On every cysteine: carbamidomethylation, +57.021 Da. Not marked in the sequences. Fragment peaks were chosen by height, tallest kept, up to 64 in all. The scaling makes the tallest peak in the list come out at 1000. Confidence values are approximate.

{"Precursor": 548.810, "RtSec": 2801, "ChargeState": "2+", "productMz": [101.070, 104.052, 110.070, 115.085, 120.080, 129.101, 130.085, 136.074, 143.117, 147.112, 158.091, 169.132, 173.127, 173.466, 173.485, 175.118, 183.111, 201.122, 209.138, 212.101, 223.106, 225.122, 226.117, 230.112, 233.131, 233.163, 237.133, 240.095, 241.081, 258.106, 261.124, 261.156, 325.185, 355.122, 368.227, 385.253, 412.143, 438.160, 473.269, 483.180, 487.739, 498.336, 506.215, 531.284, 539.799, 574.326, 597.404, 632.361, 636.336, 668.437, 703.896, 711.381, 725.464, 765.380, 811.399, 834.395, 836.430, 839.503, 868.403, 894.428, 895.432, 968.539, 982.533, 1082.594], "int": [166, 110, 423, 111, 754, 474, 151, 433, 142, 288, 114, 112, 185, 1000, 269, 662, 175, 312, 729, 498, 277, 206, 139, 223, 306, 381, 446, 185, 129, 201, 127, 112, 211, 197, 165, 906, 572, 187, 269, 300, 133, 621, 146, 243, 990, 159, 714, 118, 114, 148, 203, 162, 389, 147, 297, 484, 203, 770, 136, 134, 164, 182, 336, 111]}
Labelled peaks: 175.118 -> y(1), 385.253 -> y(3), 498.336 -> y(4), 597.404 -> y(5), 668.437 -> y(6), 725.464 -> y(7), 839.503 -> y(8), 968.539 -> y(9), 258.106 -> b(2), 158.091 -> y(1)-NH3, 368.227 -> y(3)-NH3, 240.095 -> b(2)-H2O, 241.081 -> b(2)-NH3, 355.122 -> b(3)-NH3, 412.143 -> b(4)-NH3, 483.180 -> b(5)-NH3, 101.070 -> a(1), 230.112 -> a(2), 539.799 -> precursor-H2O^2
Ranked matches:
#1 QENGAVIPLR (near certain, 99%)
Elemental formula: C47H81N15O15
Calculated mass: 1095.6037 Da
Cleavages seen: 8 of 9
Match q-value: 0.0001
Observed mass: 1095.605 Da

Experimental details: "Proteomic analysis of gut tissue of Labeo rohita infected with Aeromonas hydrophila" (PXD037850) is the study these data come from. The origin of the sample is Labeo rohita. Conditions of this sample: material: intestine tissue; treatment: vehicle (PBS injection); time: 48 hours post infection. Proteins were subjected to digestion with trypsin. Data were collected with HCD fragmentation on Orbitrap Fusion.